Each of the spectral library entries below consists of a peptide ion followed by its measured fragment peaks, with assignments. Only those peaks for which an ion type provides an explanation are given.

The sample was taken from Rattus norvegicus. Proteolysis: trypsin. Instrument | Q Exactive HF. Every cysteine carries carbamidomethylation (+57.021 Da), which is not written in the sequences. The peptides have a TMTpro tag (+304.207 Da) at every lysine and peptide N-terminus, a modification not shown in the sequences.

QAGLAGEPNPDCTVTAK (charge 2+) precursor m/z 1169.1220
212.103|35 [internal-PN] 305.214|98 [tag ion]
373.118|27 [internal-PDC] 405.278|60 [a1]
424.183|30 [internal-PNPD] 433.273|354 [b1]
451.320|339 [y1] 474.165|19 [internal-PDCT]
476.315|30 [a2] 504.310|197 [b2]
522.357|240 [y2] 561.331|204 [b3]
573.233|22 [internal-PDCTV] 584.212|16 [internal-PNPDC]
605.395|15 [y3-H2O] 623.405|431 [y3]
646.421|143 [a4] 674.415|393 [b4]
685.260|26 [internal-PNPDCT] 717.458|35 [a5]
722.473|133 [y4] 745.453|418 [b5]
802.474|215 [b6] 823.520|113 [y5]
903.521|184 [a7] 914.491|25 [b7-NH3]
931.516|999 [b7] 983.551|242 [y6]
1028.570|33 [b8] 1081.552|16 [y7-NH3]
1098.579|45 [y7] 1124.601|13 [b9-H2O]
1125.593|24 [b9-NH3] 1142.612|356 [b9]
1177.617|22 [y8-H2O] 1195.631|536 [y8]
1239.666|16 [b10] 1292.649|14 [y9-NH3]
1309.674|54 [y9] 1354.693|121 [b11]
1388.712|59 [y10-H2O] 1406.727|647 [y10]
1514.721|23 [b12] 1517.760|23 [y11-H2O]
1535.772|32 [y11] 1574.779|19 [y12-H2O]
1592.791|131 [y12] 1597.760|15 [b13-H2O]
1615.770|37 [b13] 1645.813|14 [y13-H2O]
1663.828|91 [y13] 1696.824|24 [b14-H2O]
1714.837|43 [b14] 1776.908|20 [y14]
1797.877|19 [b15-H2O] 1815.894|35 [b15]
1833.933|46 [y15] 1886.927|35 [b16]
1904.965|52 [y16] 2337.234|859 [precursor]
How sure: very strong

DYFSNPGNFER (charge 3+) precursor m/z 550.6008
112.087|17 [immonium R-NH3] 120.081|862 [immonium F]
136.076|117 [immonium Y] 155.081|41 [internal-PG]
158.092|24 [y1-NH3] 175.119|166 [y1]
202.082|29 [internal-SN] 269.124|70 [internal-NPG]
277.118|17 [internal-FE] 286.151|14 [y2-H2O]
287.135|20 [y2-NH3] 304.161|30 [y2]
305.214|46 [tag ion] 416.193|25 [internal-PGNF]
420.241|472 [b1] 434.204|23 [y3-NH3]
451.229|54 [y3] 545.233|19 [internal-PGNFE]
548.246|40 [y4-NH3] 555.309|163 [a2]
565.272|169 [y4] 583.304|695 [b2]
605.266|36 [y5-NH3] 622.294|369 [y5]
701.336|13 [y6-H2O] 702.321|104 [y6-NH3]
702.379|114 [a3] 719.347|999 [y6]
730.373|221 [b3] 799.394|180 [b4-H2O]
816.360|13 [y7-NH3] 817.406|104 [b4]
833.388|64 [y7] 903.389|21 [y8-NH3]
913.435|24 [b5-H2O] 920.421|79 [y8]
931.448|57 [b5] 1068.497|14 [b7-NH3]
How sure: very strong

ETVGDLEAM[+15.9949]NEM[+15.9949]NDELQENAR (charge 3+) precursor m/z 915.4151
158.092|17 [y1-NH3] 175.119|96 [y1]
219.080|25 [internal-AM[+15.9949]] 226.082|19 [internal-NE-H2O]
243.134|51 [internal-LE] 244.092|29 [internal-NE]
246.156|66 [y2] 262.086|57 [internal-M[+15.9949]N]
305.214|25 [tag ion] 333.122|22 [internal-AM[+15.9949]N]
343.172|19 [y3-NH3] 360.199|145 [y3]
373.117|18 [internal-M[+15.9949]NE-H2O] 391.128|42 [internal-M[+15.9949]NE]
406.262|29 [a1] 434.256|113 [b1]
462.165|17 [internal-EAM[+15.9949]N] 471.230|18 [y4-H2O]
489.241|206 [y4] 506.154|17 [internal-EM[+15.9949]ND]
517.294|29 [b2-H2O] 535.304|150 [b2]
599.289|17 [y5-H2O] 600.272|47 [y5-NH3]
606.378|37 [a3] 616.362|53 [b3-H2O]
617.300|257 [y5] 634.373|256 [b3]
691.394|105 [b4] 713.352|25 [y6-NH3]
730.384|218 [y6] 788.413|28 [b5-H2O]
806.421|999 [b5] 841.412|85 [y7-H2O]
859.426|224 [y7] 891.510|36 [a6]
901.493|18 [b6-H2O] 919.505|404 [b6]
957.426|28 [y8-NH3] 974.453|177 [y8]
1020.553|64 [a7] 1030.536|45 [b7-H2O]
1048.547|533 [b7] 1071.471|60 [y9-NH3]
1088.496|253 [y9] 1091.593|15 [a8]
1101.574|61 [b8-H2O] 1119.585|294 [b8]
1171.533|196 [y10-CH4SO] 1202.621|43 [b9-CH4SO]
1218.510|43 [y10-NH3] 1235.531|114 [y10]
1248.613|23 [b9-H2O] 1266.624|77 [b9]
1300.574|82 [y11-CH4SO] 1316.663|30 [b10-CH4SO]
1346.561|39 [y11-H2O] 1364.571|47 [y11]
1414.618|113 [y12-CH4SO] 1445.707|52 [b11-CH4SO]
1461.594|28 [y12-NH3] 1478.617|73 [y12]
1509.708|47 [b11] 1561.651|31 [y13-CH4SO]
1632.689|23 [y14-CH4SO]
How sure: very strong

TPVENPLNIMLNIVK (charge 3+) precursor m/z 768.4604
183.149|54 [internal-PL-CO] 200.139|49 [internal-LN-CO]
211.144|34 [internal-PL] 217.137|29 [internal-IM-CO]
226.082|23 [internal-EN-H2O] 228.134|70 [internal-LN]
244.093|40 [internal-EN] 245.132|19 [internal-IM]
305.214|59 [tag ion] 325.187|253 [internal-NPL]
326.171|18 [internal-PVE] 341.218|18 [internal-LNI]
359.175|49 [internal-NIM] 406.262|155 [b1]
438.271|27 [internal-PLNI] 439.230|32 [internal-NPLN]
440.213|20 [internal-PVEN] 451.320|357 [y1]
550.388|493 [y2] 574.388|26 [a3]
602.383|160 [b3] 663.473|109 [y3]
703.431|13 [a4] 731.426|281 [b4]
760.490|24 [y4-NH3] 777.515|199 [y4]
817.474|34 [a5] 827.460|28 [b5-H2O]
828.444|27 [b5-NH3] 845.468|999 [b5]
873.572|22 [y5-NH3] 890.599|119 [y5]
925.496|15 [b6-NH3] 942.520|241 [b6]
1004.612|21 [y6-NH3] 1021.640|77 [y6]
1027.611|39 [a7] 1038.580|22 [b7-NH3]
1055.606|172 [b7] 1134.723|18 [y7]
1141.657|13 [a8] 1152.621|113 [b8-NH3]
1169.648|174 [b8] 1248.768|23 [y8]
1265.704|30 [b9-NH3] 1282.732|482 [b9]
1396.753|30 [b10-NH3] 1413.772|11 [b10]
1753.973|24 [b13]
How sure: very strong

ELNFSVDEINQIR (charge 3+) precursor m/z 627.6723
120.081|820 [immonium F] 158.092|27 [y1-NH3]
159.113|86 [internal-SV-CO] 175.119|152 [y1]
187.107|36 [internal-SV] 207.113|22 [internal-FS-CO]
215.102|31 [internal-VD] 217.082|26 [internal-DE-CO]
217.097|58 [internal-FS-H2O] 228.134|36 [internal-LN]
235.107|19 [internal-FS] 243.109|47 [internal-NQ]
245.077|79 [internal-DE] 271.175|26 [y2-NH3]
288.203|63 [y2] 302.134|26 [internal-SVD]
305.214|39 [tag ion] 344.145|22 [internal-VDE]
356.193|40 [internal-INQ] 358.161|18 [internal-DEI]
399.235|22 [y3-NH3] 406.262|34 [a1]
416.262|46 [y3] 434.257|415 [b1]
472.203|10 [internal-DEIN] 513.277|57 [y4-NH3]
519.346|34 [a2] 529.330|53 [b2-H2O]
530.304|262 [y4] 547.340|335 [b2]
633.389|82 [a3] 643.389|269 [y5]
661.384|999 [b3] 754.418|78 [y6-H2O]
772.430|344 [y6] 780.457|82 [a4]
808.452|229 [b4] 867.489|29 [a5]
869.446|27 [y7-H2O] 870.433|55 [y7-NH3]
877.472|263 [b5-H2O] 878.456|26 [b5-NH3]
887.457|813 [y7] 895.483|160 [b5]
968.506|23 [y8-H2O] 976.538|15 [b6-H2O]
986.526|290 [y8] 994.550|15 [b6]
1055.542|32 [y9-H2O] 1073.558|197 [y9]
1109.579|33 [b7] 1220.626|27 [y10]
1238.622|29 [b8]
How sure: very strong

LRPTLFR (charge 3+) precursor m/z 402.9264
112.087|389 [immonium R-NH3] 120.081|749 [immonium F]
158.092|276 [y1-NH3] 175.119|999 [y1]
305.161|257 [y2-NH3] 305.214|673 [tag ion]
322.188|195 [y2] 390.304|138 [a1]
418.299|371 [b1] 435.272|254 [y3]
443.295|52 [b5++] 536.319|152 [y4]
557.373|301 [b2-NH3] 574.399|250 [b2]
615.363|126 [y5-H2O] 633.371|516 [y5]
772.445|100 [y6-NH3]
How sure: very strong